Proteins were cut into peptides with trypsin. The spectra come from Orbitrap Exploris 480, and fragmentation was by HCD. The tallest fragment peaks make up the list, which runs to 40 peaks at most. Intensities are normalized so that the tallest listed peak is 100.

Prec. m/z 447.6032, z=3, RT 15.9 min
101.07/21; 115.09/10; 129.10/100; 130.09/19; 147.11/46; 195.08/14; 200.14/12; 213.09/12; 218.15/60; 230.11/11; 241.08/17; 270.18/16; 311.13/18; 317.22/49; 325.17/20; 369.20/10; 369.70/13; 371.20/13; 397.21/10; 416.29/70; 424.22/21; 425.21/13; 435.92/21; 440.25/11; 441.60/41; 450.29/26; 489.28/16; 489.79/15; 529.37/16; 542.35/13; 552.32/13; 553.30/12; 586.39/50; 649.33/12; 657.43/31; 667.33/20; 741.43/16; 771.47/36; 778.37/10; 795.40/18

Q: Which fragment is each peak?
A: a(1) at 101.07, y(1)-H2O at 129.10, y(1)-NH3 at 130.09, y(1) at 147.11, y(2)-H2O at 200.14, y(2) at 218.15, a(2) at 230.11, b(2)-NH3 at 241.08, int GIV at 270.18, b(3)-H2O at 311.13, y(3) at 317.22, b(7)-H2O^2 at 369.20, b(7)-NH3^2 at 369.70, y(4) at 416.29, b(4)-H2O at 424.22, b(4)-NH3 at 425.21, precursor-H2O^3 at 441.60, y(9)^2 at 450.29, y(5) at 529.37, y(11)^2 at 542.35, b(5)-H2O at 552.32, y(6) at 586.39, y(7) at 657.43, y(8) at 771.47, b(8)-NH3 at 795.40

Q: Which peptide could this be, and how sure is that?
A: QEALKNAGIVVAK
Confidence in the match: confident, 99%